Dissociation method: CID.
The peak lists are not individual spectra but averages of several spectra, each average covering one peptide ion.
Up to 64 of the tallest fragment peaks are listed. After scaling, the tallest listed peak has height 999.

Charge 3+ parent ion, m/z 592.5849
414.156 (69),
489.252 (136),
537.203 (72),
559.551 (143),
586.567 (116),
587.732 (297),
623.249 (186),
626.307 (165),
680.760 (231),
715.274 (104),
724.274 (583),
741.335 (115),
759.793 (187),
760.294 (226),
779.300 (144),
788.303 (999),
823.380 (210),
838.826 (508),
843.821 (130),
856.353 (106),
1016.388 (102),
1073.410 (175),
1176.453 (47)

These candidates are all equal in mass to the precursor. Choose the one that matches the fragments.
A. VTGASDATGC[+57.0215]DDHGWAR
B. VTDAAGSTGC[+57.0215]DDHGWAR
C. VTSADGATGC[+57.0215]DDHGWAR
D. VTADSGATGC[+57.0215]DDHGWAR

Choice A (VTGASDATGC[+57.0215]DDHGWAR).

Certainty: high
Identified fragments: 788.303 (y(15) 2+), 724.274 (y(13) 2+), 838.826 (y(16) 2+), 587.732 (y(10) 2+), 680.760 (y(12) 2+), 760.294 (y(14) 2+ iso1), 759.793 (y(14) 2+), 623.249 (y(11) 2+), 1073.410 (y(9)), 626.307 (y(5)), 779.300 (y(15)-H2O 2+), 559.551 (y(16) 3+), 489.252 (y(4)), 586.567 (prec-H2O 3+), 741.335 (y(6)), 856.353 (y(7)), 715.274 (y(13)-H2O 2+), 1016.388 (y(8)), 537.203 (y(9) 2+)